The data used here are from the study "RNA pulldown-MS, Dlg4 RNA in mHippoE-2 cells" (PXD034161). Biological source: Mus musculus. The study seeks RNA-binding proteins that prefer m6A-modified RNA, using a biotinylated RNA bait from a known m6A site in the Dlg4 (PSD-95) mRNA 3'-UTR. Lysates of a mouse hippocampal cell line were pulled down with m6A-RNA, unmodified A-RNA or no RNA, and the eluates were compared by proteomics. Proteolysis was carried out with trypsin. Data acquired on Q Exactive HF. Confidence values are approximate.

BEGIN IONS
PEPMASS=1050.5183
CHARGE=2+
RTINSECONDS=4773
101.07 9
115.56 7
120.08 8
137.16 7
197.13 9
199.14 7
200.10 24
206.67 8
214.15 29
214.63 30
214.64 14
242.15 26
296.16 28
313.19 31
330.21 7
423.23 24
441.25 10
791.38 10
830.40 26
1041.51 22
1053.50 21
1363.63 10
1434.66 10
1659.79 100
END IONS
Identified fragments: 791.38 (y7) | 1053.50 (y9 +YV) | 1363.63 (y11 +YF) | 1434.66 (y12 +A) | 1659.79 (y15 +PGA) | 830.40 (y15++) | 242.15 (b2 +QI) | 313.19 (b3 +A) | 441.25 (b4 +Q) | 296.16 (b3-NH3) | 423.23 (b4-H2O) | 101.07 (a1) | 214.15 (a2) | 1041.51 (precursor-H2O++) | 200.10 (internal AQ) | 120.08 (imm. F)
Top hit: QIAQPGAAYFYVELDTGEK - 90%
Monoisotopic mass: 2099.0211 Da
Error: +0.4 ppm
Cleavages seen: 7 of 18
Source protein: CWF19-like protein 1 (Cwf19l1, Q8CI33)
Precursor neutral mass: 2099.022 Da
Residues whose order the peaks leave open: Q1-I2, P5-A7, Y9-F10, Y11-V12, E13-K19